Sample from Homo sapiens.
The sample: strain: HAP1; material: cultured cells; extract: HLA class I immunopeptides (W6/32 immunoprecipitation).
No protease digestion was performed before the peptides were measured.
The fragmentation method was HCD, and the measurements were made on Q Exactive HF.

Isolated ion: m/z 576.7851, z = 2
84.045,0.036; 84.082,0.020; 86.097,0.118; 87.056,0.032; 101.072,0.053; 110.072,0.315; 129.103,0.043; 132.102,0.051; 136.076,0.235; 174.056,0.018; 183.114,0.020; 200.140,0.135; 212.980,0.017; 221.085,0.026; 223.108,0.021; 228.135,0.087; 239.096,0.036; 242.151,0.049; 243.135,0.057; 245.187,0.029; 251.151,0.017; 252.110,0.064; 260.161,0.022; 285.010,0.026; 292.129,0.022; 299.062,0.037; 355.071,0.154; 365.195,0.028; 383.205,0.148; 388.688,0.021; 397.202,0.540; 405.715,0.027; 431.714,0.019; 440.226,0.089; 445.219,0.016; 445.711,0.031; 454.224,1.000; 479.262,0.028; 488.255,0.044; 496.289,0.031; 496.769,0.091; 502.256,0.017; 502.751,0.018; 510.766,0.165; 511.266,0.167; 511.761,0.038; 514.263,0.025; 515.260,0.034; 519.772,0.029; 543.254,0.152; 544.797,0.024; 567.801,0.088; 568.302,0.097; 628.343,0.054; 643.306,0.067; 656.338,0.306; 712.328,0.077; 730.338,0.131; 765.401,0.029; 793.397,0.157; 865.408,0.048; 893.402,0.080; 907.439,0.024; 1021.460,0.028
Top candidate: REEVESYQL - very likely
PTMs: none | Calculated monoisotopic mass: 1151.5459 Da | Backbone bonds with an ion: 5 of 8 | Protein match: Cadherin EGF LAG seven-pass G-type receptor 2 (CELSR2, Q9HCU4) | Precursor neutral mass: 1151.556 Da | Order not fixed by the main ion series: R1-V4
Identified fragments: 84.045: E-H2O immonium, 86.097: L/I immonium, 101.072: Q immonium, 132.102: y1, 136.076: Y immonium, 242.151: y2-H2O, 243.135: y2-NH3, 260.161: y2, 514.263: b4, 643.306: b5, 712.328: b6-H2O, 730.338: b6, 865.408: a7, 893.402: b7, 1021.460: b8
Probably co-isolated: REQELHNLL (2+), giving 245.187: y2, 496.289: y4, 543.254: b4, 656.338: b5, 793.397: b6, 907.439: b7